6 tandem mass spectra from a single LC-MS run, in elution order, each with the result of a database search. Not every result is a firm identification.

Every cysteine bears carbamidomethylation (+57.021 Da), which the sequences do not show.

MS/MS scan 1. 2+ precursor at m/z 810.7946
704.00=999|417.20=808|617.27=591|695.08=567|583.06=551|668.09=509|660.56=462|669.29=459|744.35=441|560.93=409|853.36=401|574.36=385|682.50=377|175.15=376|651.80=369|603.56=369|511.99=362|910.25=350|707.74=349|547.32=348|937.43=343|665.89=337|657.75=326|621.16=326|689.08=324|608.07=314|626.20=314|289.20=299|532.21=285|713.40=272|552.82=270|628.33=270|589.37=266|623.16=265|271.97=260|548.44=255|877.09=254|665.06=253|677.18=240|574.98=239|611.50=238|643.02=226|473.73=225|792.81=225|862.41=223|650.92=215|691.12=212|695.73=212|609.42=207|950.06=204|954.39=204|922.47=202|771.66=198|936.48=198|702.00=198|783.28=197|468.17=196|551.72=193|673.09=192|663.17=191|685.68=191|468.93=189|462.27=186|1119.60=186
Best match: SS(ph)ISNTS(ph)DHDGANR
How sure: 0.30
Alternative assignments: S(ph)SISNTS(ph)DHDGANR - 0.25; SSIS(ph)NTS(ph)DHDGANR - 0.10
Same sequence; the site is what is uncertain.
Precursor neutral mass: 1619.575 Da
Assigned peaks (top candidate): 417.20 [y4] | 853.36 [y8-98] | 175.15 [y1] | 289.20 [y2] | 532.21 [y5] | 954.39 [y9-98]

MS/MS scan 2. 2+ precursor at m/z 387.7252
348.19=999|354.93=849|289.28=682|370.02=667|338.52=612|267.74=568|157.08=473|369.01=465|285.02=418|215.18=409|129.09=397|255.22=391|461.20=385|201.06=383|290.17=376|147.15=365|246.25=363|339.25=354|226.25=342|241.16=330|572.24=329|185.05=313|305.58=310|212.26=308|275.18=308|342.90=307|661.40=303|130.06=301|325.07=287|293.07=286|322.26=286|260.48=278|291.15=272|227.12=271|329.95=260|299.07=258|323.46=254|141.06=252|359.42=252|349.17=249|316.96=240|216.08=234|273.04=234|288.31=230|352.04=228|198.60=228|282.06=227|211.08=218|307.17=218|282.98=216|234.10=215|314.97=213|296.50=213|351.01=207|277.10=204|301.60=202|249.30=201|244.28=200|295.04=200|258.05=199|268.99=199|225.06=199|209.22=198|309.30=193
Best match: LAEIGGSK
How sure: 0.85
Alternative assignments: LAENLSK - 0.10
Another sequence also explains some of the peaks.
Precursor mass error: +9.7 ppm | Share of listed intensity explained: 17% | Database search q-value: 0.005 | Organism: Saccharomyces cerevisiae | Precursor neutral mass: 773.436 Da | Residues the ladder does not order: none
Assigned peaks (top candidate): 348.19 [y4] | 157.08 [a2] | 129.09 [y1-18] | 461.20 [y5] | 147.15 [y1] | 185.05 [b2] | 661.40 [y7] | 234.10 [y2]

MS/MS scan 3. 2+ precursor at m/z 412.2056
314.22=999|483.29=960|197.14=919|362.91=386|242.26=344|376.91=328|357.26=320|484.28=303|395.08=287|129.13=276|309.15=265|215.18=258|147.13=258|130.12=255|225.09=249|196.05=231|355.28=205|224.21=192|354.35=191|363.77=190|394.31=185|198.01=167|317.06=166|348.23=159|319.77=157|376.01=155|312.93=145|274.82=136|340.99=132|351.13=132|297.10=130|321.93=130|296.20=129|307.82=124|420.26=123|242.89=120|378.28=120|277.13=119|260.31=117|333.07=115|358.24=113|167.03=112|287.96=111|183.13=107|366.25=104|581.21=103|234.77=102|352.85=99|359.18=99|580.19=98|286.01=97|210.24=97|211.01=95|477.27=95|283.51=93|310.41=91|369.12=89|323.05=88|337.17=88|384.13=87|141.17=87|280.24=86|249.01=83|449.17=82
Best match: ELGS(ph)PLK
How sure: 0.50
Precursor neutral mass: 822.397 Da
Assigned peaks: 483.29 [y5-98] | 362.91 [p-98^2+] | 242.26 [y2-18 or y5-98^2+] | 357.26 [y3] | 484.28 [y5-98 M+1] | 129.13 [y1-18] | 215.18 [a2] | 147.13 [y1] | 225.09 [b2-18] | 260.31 [y2] | 358.24 [y3 M+1] | 581.21 [y5] | 369.12 [b4-98] | 449.17 [b4-18]

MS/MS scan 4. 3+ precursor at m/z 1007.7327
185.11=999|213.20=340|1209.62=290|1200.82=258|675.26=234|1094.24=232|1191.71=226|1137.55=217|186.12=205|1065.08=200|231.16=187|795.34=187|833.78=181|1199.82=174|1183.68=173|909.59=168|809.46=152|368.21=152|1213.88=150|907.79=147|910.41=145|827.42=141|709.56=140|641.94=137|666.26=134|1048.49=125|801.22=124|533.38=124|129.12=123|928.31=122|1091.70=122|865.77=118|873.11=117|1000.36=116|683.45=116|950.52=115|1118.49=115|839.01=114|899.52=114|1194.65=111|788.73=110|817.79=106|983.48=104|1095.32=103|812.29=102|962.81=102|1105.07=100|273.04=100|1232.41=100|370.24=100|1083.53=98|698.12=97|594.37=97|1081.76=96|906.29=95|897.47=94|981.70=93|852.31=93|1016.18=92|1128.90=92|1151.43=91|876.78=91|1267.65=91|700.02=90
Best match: unassigned
Precursor neutral mass: 3020.176 Da

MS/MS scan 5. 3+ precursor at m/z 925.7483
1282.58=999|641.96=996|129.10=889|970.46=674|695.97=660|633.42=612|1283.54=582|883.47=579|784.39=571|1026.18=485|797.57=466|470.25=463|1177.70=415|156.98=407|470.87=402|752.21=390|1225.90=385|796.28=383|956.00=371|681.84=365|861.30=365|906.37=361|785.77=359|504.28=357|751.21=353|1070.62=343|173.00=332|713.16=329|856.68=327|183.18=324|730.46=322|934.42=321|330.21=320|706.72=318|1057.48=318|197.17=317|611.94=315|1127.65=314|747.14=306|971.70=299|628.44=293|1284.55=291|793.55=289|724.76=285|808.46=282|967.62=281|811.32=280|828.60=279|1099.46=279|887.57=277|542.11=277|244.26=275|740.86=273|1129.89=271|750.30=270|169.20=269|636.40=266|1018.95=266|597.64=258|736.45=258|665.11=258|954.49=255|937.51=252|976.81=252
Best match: unknown
Precursor neutral mass: 2774.223 Da

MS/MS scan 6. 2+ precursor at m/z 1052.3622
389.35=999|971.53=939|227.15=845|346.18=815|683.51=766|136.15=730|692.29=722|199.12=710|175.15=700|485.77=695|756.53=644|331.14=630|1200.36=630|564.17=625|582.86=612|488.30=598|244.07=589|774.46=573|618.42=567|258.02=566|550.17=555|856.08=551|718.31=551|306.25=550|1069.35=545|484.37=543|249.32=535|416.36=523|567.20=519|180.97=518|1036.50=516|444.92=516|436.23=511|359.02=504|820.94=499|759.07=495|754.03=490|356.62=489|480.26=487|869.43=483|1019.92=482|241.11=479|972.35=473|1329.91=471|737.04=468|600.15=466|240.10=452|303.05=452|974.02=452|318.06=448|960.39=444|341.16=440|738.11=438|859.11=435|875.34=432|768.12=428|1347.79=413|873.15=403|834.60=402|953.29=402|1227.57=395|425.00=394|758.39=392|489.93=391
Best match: none found
Precursor neutral mass: 2102.710 Da

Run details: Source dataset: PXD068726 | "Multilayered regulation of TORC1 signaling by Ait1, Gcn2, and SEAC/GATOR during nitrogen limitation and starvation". Material from Saccharomyces cerevisiae was analysed. The protein sample was treated with trypsin for digestion. Spectra from Orbitrap Fusion Lumos. Low-resolution MS/MS; allow 0.5 m/z on fragment masses.